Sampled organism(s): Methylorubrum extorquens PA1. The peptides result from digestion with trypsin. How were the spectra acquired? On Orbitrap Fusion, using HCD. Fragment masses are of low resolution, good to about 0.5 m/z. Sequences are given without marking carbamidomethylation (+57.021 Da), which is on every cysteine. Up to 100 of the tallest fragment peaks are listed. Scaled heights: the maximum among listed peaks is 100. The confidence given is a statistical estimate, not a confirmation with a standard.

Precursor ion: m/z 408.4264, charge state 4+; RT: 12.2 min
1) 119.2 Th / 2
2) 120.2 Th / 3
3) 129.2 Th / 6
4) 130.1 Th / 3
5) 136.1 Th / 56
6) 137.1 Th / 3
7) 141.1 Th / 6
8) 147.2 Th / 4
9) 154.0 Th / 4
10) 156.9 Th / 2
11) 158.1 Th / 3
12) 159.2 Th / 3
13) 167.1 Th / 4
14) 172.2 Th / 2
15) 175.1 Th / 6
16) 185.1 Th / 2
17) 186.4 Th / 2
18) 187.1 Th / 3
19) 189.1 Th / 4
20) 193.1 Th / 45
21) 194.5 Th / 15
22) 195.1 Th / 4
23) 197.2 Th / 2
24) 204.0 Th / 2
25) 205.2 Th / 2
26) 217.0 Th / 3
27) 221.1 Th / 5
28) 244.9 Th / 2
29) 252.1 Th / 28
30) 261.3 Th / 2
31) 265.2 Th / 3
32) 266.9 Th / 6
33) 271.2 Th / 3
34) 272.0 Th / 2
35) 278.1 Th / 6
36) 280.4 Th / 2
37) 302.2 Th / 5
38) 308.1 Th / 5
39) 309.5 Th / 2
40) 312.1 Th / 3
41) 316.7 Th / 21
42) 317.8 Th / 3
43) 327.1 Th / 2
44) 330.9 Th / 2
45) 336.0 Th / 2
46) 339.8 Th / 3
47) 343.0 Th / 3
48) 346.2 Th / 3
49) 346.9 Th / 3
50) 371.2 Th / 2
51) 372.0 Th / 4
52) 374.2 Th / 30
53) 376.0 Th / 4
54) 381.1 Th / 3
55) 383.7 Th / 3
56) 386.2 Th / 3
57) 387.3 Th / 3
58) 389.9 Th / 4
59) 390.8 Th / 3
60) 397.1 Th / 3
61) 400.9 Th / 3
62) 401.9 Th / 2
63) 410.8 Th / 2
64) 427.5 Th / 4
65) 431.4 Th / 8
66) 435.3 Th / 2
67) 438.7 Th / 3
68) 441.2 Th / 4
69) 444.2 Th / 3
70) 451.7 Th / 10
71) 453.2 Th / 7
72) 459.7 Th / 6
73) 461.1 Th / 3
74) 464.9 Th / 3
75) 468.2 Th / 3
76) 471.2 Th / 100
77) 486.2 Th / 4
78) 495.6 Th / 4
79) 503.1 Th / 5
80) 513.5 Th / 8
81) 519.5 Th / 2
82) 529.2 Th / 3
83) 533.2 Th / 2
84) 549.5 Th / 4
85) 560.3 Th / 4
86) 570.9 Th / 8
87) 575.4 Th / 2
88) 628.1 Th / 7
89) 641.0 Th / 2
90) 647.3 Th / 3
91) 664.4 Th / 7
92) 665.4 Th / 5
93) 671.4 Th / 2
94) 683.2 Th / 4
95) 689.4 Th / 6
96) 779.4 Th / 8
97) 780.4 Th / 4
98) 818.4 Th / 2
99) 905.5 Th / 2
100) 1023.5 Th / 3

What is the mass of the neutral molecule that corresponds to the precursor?
Subtract 1.00728 from the m/z and multiply the result by 4: 1629.676 Da.

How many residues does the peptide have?
Peptide length = 14 residues.

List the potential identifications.
GYGGRDYDDEDRGR (99%)

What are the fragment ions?
Imm-Y (136.1); y1 (175.1); a2 (193.1); y3²⁺ (194.5); b2 (221.1); y4²⁺ (252.1); b3 (278.1); y5²⁺ (316.7); y6²⁺ (374.2); y11³⁺ (451.7); y12³⁺ (471.2)

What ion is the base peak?
Ion y12³⁺ is the peak at m/z 471.2: the last 12 residues (GGRDYDDEDRGR), charge 3+.

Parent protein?
Uncharacterized protein (BK022_08540, A0A1S1P1Z0), residues 39 to 52.

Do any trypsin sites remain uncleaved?
Missed sites: 2, after R5 and R12.

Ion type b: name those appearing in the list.
b2 and b3.